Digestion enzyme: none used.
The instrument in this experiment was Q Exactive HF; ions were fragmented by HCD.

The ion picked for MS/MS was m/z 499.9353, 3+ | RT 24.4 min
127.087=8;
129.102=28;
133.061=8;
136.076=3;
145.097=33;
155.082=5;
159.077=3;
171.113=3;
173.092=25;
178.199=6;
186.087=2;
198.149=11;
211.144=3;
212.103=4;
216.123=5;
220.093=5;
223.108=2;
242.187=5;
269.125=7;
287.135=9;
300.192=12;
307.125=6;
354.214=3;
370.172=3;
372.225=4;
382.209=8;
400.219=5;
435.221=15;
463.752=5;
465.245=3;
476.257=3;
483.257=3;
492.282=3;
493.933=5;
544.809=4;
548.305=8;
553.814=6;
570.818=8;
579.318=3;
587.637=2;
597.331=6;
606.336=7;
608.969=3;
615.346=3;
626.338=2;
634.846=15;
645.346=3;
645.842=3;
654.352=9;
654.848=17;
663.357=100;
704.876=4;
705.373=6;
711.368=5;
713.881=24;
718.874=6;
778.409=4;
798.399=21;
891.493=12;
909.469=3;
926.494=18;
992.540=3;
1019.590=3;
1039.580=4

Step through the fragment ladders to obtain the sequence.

Precursor m/z 499.9353, charge 3+, neutral mass 1496.784 Da.

y series read C-terminus first; origin at water plus a proton (19.018):
y1 133.061: +114.043 = N
y2 220.093: +87.032 = S
y3 307.125: +87.032 = S
y4 435.221: +128.096 = K
y5 548.305: +113.084 = L/I
y6 711.368: +163.063 = Y
y7 798.399: +87.031 = S
y8 926.494: +128.095 = K
y9 1039.580: +113.086 = L/I
Whole peptide (MH+) minus the last y ion: 458.21 = an unassigned stretch

The b ladder begins at 1.007 (a proton) and is read from the N-terminus:
b2 173.092: +172.085 = a gap consistent with A + T
b? 287.135: +114.043 = possibly N, or G + G

The complement of y 1039.580 lies 172.08 from b 287.135: a gap consistent with A + T

Together the steps give <172.085><114.043><172.08>LKSYLKSSN, with each open stretch written as its mass. Leu and Ile weigh the same, so both are written L.

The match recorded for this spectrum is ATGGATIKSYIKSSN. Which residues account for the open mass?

Gap 172.085 -> AT (172.085)
Gap 114.043 -> GG (114.043)
Gap 172.08 -> AT (172.085)
The whole peptide comes to 1496.783 Da, against 1496.784 measured.

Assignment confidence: 99%
Explained peaks: 133.061: y1, 136.076: immonium Y, 145.097: a2, 155.082: b2-H2O, 159.077: internal TG, 173.092: b2, 186.087: internal GGA, 212.103: b3-H2O, 220.093: y2, 242.187: internal IK, 269.125: b4-H2O, 287.135: b4, 307.125: y3, 435.221: y4, 463.752: y8^2, 476.257: y14^3, 492.282: internal IKSY, 493.933: p-H2O^3, 548.305: y5, 570.818: y10^2, 597.331: y11-H2O^2, 606.336: y11^2, 626.338: y12-NH3^2, 634.846: y12^2, 654.352: y13-H2O^2, 654.848: y13-NH3^2, 663.357: y13^2, 704.876: y14-H2O^2, 705.373: y14-NH3^2, 711.368: y6, 713.881: y14^2, 798.399: y7, 909.469: y8-NH3, 926.494: y8, 1039.580: y9